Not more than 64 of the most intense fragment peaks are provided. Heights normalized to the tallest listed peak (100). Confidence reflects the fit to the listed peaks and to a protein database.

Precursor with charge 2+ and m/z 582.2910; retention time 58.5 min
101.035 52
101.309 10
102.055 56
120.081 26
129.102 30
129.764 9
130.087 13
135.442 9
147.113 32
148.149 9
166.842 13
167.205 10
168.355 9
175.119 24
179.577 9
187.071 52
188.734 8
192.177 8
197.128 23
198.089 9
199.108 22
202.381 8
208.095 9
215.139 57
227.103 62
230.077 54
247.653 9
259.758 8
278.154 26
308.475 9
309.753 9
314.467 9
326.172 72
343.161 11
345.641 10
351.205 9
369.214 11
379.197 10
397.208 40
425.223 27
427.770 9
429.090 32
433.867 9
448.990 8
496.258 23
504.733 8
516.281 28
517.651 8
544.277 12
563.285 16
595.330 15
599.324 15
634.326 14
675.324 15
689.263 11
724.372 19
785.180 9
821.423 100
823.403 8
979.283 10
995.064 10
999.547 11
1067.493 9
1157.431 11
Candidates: {"[+43.0058]-GEIPEVAFMK": "confident"}
Mods: carbamylation on the N-terminus
Molecular formula: C52H82N12O16S
Precursor error: -1.5 ppm
Cleavages seen: 9 of 9
Source protein: Nuclear RNA export factor 1 (NXF1, Q9UBU9)
Residues: 610-619
Measured neutral mass: 1162.567 Da
Order not shown by the fragments: none
Annotation: 147.113 = y1; 278.154 = y2; 425.223 = y3; 496.258 = y4; 595.330 = y5; 724.372 = y6; 821.423 = y7; 101.035 = b1; 230.077 = b2; 343.161 = b3; 129.102 = y1-18; 130.087 = y1-17; 326.172 = PEV internal; 397.208 = PEVA internal; 544.277 = PEVAF internal; 102.055 = imm E; 120.081 = imm F

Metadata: The specimen is from Homo sapiens. Recorded for this sample: clinical group: histologically normal; time: adult; material: CD4+ T cells; extract: basic reversed-phase peptide fractionation; method: basic reversed-phase fractionation, LTQ Orbitrap Velos; fraction: 06. Peptides were produced with trypsin as the protease. Frag. method: HCD.